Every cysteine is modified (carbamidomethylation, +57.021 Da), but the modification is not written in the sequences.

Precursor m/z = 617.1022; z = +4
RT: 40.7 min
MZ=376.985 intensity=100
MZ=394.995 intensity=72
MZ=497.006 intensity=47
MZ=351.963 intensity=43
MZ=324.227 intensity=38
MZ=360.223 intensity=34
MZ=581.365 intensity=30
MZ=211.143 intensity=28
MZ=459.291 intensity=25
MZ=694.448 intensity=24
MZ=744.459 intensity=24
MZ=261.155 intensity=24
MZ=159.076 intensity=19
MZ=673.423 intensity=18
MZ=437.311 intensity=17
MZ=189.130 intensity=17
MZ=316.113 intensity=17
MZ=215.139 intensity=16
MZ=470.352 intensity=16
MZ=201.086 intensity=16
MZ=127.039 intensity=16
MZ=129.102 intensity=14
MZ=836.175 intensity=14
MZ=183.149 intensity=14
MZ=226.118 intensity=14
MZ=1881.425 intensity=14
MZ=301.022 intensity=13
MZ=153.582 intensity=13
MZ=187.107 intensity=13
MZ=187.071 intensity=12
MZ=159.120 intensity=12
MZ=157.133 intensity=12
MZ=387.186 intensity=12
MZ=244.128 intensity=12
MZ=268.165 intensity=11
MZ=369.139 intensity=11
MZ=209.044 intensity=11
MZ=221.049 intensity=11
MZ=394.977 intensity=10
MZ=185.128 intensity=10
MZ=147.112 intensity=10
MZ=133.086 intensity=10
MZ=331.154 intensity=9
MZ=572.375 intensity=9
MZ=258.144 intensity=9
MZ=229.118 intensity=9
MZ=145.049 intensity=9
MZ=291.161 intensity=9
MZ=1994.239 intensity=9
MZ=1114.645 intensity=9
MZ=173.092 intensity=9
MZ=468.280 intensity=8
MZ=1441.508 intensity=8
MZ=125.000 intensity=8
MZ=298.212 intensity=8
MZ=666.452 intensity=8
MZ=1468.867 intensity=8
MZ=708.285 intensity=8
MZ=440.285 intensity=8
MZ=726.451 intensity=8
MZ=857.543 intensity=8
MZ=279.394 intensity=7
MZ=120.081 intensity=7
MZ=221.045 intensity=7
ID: TGVPLLIIAEDVEGEALATLVVNK isolated at M+1
Match confidence: 99%
PTMs: none
Monoisotopic mass: 2463.3836 Da
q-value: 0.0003
Measured neutral mass: 2464.380 Da (M+1 peak)
Order not shown by the fragments: T1-G2, P4-L5, I8-E13, G14-A16
Fragment ions: 129.102 y1-H2O; 147.112 y1; 159.076 b2; 244.128 y2-NH3; 258.144 b3; 261.155 y2; 298.212 internal IIA; 316.113 internal AED; 324.227 internal PLL; 360.223 y3; 437.311 internal PLLI; 440.285 a5; 459.291 y4; 468.280 b5; 572.375 y5; 581.365 b6; 666.452 a7; 673.423 y6; 694.448 b7; 726.451 y7-H2O; 744.459 y7; 857.543 y8; 1114.645 y11

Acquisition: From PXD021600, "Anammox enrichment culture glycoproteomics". Organisms in this study: Candidatus Kuenenia stuttgartensis and Candidatus Brocadia sapporoensis. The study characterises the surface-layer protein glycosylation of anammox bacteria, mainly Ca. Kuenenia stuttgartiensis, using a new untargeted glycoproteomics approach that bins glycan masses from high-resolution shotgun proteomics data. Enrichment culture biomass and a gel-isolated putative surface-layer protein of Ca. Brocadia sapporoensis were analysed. Conditions of this sample: material: enrichment culture biomass. The sample was digested using trypsin. Instrument: Q Exactive (fragmentation by HCD).